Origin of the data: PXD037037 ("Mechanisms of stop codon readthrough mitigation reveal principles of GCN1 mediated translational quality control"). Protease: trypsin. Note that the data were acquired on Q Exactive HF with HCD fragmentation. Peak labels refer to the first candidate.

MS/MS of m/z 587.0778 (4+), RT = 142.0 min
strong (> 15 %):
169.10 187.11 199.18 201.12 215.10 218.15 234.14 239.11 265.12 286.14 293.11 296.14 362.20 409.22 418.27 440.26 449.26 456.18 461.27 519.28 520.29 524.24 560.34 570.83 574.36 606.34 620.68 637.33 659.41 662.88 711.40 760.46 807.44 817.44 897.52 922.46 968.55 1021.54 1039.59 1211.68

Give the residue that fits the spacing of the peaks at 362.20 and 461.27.
Gap: 99.07 | Match: valine (V) | Residue mass: 99.07

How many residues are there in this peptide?
Number of residues: 24.

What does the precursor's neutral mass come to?
The expression (m/z − 1.00728) × 4 evaluates to 2344.282 Da.

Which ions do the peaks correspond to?
234.14 y2 | 362.20 y4 | 461.27 y5 | 560.34 y6 | 659.41 y7 | 760.46 y8 | 897.52 y9 | 449.26 y9^2+ | 968.55 y10 | 1039.59 y11 | 520.29 y11^2+ | 570.83 y12^2+ | 1211.68 y13 | 606.34 y13^2+ | 662.88 y14^2+ | 620.68 y19^3+ | 215.10 b2 | 1021.54 b10 | 440.26 y9-H2O^2+ | 187.11 a2 | 201.12 int TV | 239.11 int TH | 286.14 int DLG | 296.14 int GTH

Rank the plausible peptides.
1) VDLGTHIDGLIATAAHTVVVGASK (0.99)
Likely interfering peptide: LIYEYLFNEGVTVAK (3+, m/z 586.98): 218.15 y2 | 418.27 y4 | 519.28 b4 | 574.36 y6 | 817.44 y8